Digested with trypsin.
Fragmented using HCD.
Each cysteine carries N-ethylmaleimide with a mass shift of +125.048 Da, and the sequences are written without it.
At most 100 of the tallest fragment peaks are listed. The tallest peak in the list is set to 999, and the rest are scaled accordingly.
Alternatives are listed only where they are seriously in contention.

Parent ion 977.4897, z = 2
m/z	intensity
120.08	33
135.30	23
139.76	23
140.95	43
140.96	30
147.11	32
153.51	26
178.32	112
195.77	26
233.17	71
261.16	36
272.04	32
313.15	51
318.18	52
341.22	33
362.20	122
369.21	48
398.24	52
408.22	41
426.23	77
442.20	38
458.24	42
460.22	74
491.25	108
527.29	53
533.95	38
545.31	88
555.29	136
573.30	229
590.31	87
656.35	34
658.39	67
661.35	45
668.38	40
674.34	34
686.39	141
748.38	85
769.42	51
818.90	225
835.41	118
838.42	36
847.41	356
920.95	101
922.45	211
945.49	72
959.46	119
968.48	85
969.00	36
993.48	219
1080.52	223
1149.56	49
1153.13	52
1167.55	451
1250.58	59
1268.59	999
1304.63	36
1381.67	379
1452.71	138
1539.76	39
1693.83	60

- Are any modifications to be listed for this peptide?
  No reportable modification.

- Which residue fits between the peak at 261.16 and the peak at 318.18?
  Spacing 57.02 -> glycine (G), residue mass 57.02.

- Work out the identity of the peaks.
  y13 = 1268.59; y12 = 1167.55; y14 = 1381.67; y18^2 = 847.41; b6 = 573.30; y17^2 = 818.90; y11 = 1080.52; y10 = 993.48; y9 = 922.45; b7 = 686.39; y15 = 1452.71; b6-H2O = 555.29; y3 = 362.20; y8 = 835.41; y4 = 491.25; y19^2 = 920.95; a6 = 545.31; y5 = 590.31; y7 = 748.38; precursor-H2O^2 = 968.48; a2 = 233.17; a7 = 658.39; y18 = 1693.83; y13-H2O = 1250.58; b3 = 318.18; GPSA internal = 313.15; b8-H2O = 769.42; PSAI internal = 369.21; y6 = 661.35; b7-H2O = 668.38; y16 = 1539.76; b2 = 261.16; y18-H2O^2 = 838.42; imm F = 120.08; y1 = 147.11

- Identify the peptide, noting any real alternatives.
  IFGPSAITSSASSSAVESQK (confident)